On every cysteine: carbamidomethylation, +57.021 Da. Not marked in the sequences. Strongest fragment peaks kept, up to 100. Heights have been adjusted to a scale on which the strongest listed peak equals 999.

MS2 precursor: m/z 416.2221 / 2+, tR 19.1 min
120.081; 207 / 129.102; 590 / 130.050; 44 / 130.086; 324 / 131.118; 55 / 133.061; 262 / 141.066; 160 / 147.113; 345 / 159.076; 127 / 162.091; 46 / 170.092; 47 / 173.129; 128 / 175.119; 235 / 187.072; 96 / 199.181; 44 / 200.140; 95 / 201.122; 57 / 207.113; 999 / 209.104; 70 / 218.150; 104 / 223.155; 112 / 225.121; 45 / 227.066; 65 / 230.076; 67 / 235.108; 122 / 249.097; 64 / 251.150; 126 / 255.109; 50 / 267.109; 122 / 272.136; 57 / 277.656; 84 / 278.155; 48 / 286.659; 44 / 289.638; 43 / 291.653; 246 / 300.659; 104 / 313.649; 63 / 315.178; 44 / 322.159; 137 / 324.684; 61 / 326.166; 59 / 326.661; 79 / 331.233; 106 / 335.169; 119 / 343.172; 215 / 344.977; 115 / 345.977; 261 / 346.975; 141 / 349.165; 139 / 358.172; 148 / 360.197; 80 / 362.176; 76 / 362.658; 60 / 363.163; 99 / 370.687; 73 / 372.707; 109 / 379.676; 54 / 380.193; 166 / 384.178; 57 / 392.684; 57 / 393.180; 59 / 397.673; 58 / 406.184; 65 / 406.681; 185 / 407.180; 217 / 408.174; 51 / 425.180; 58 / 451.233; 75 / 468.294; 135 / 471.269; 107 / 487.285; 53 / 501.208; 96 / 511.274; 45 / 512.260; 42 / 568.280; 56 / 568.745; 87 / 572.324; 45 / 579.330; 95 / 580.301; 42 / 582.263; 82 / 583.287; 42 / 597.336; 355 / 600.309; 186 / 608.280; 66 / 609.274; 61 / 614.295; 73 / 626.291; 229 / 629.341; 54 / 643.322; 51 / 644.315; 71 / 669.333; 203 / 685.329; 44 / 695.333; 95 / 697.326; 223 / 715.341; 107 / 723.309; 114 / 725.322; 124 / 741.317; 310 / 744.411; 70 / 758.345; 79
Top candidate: SFEHLAK, confident, 99%
Chemical formula: C38H58N10O11
Monoisotopic mass: 830.4287 Da
Mass error: +1.2 ppm
Bond coverage: 6 of 6
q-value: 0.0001
Taxon: Dicentrarchus labrax
Measured neutral mass: 830.430 Da
Order not fixed by the main ion series: none
Explained peaks:
m/z 120.081: immonium F
m/z 129.102: y1-H2O
m/z 130.086: y1-NH3
m/z 147.113: y1
m/z 200.140: y2-H2O
m/z 201.122: y2-NH3
m/z 207.113: a2
m/z 218.150: y2
m/z 235.108: b2
m/z 331.233: y3
m/z 343.172: b6++
m/z 372.707: y6++
m/z 380.193: int. EHL
m/z 451.233: int. EHLA
m/z 468.294: y4
m/z 501.208: b4
m/z 579.330: y5-H2O
m/z 580.301: y5-NH3
m/z 597.336: y5
m/z 614.295: b5
m/z 685.329: b6
m/z 744.411: y6

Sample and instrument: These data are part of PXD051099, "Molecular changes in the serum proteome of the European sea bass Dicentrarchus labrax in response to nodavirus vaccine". Sampled organism(s): Dicentrarchus labrax. Conditions of this sample: material: blood serum. Protein digestion was performed with trypsin. Mass spectrometer: Orbitrap Exploris 480.